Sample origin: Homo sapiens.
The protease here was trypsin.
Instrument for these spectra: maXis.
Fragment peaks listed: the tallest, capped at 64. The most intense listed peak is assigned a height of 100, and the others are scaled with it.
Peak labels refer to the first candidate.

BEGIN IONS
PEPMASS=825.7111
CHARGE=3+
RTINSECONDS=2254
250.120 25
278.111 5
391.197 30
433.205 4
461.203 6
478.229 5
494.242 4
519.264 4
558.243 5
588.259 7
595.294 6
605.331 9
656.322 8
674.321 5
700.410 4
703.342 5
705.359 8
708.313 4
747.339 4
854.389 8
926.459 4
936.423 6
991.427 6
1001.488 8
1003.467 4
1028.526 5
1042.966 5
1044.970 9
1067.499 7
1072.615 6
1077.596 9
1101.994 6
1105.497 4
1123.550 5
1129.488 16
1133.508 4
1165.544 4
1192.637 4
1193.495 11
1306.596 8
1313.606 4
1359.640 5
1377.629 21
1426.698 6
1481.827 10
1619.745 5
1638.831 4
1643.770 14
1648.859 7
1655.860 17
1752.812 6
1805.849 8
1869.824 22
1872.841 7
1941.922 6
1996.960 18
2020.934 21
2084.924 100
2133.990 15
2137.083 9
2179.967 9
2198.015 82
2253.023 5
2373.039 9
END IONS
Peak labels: 250.120 (a2), 278.111 (b2), 391.197 (b3), 461.203 (b4-NH3), 478.229 (b4), 519.264 (y4), 656.322 (y5), 1042.966 (y17 2+), 1193.495 (y9), 1306.596 (y10), 1377.629 (y11), 1426.698 (y12-CH4SO), 1619.745 (y13), 1805.849 (y15-CH4SO), 1869.824 (y15), 2020.934 (y17-CH4SO), 2084.924 (y17), 2179.967 (y18-H2O), 2198.015 (y18)
Hits:
#1 NYISQYSEIAIQM[+15.9949]MMHM[+15.9949]QPK, 0.45
#2 NYISQYSEIAIQMM[+15.9949]MHM[+15.9949]QPK, 0.35
#3 NYISQYSEIAIQMMM[+15.9949]HM[+15.9949]QPK, 0.15
Species: Homo sapiens
Precursor neutral mass: 2474.111 Da